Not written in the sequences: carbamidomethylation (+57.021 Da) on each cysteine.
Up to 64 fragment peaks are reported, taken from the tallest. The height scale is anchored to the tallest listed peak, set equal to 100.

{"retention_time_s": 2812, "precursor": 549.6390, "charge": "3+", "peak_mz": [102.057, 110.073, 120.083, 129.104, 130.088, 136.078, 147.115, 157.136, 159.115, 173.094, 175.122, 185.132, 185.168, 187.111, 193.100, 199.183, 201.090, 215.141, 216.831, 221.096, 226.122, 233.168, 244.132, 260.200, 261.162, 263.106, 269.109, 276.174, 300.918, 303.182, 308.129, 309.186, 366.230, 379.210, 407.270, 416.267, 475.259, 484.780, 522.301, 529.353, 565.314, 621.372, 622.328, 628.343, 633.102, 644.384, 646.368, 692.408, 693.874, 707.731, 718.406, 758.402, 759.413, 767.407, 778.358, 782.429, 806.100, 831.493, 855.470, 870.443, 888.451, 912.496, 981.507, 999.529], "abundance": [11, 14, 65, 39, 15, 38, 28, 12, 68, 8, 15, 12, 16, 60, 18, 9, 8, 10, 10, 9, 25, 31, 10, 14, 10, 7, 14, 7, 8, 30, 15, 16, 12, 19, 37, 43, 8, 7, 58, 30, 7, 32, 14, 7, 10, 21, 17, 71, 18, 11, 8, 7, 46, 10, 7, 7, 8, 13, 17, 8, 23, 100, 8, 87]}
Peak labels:
175.12: y1
303.18: y2
416.27: y3
529.35: y4
644.38: y5
759.41: y6
888.45: y7
693.87: y11²⁺
767.41: y12²⁺
261.16: b2
646.37: b5
870.44: y7-H2O
758.40: y12-H2O²⁺
628.34: b5-H2O
233.17: a2
102.06: immonium E
120.08: immonium F
Peptide call: LFKQELEDDLIQR 99%
Mods: none; Formula: C73H119N19O24; Precursor mass error: +16.8 ppm; Source protein: histidine kinase (kdpD, A0A1D2KNF9); Residues: 348-360; Order not shown by the fragments: K3-E5

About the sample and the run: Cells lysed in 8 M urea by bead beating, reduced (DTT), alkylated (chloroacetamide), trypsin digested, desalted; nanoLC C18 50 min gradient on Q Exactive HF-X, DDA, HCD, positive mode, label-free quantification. Conditions of this sample: material: bacterial cells; medium: meat simulation medium; time: exponential growth phase. Digestion was done with trypsin. The mass spectrometer used was Q Exactive HF-X, with HCD as the fragmentation method.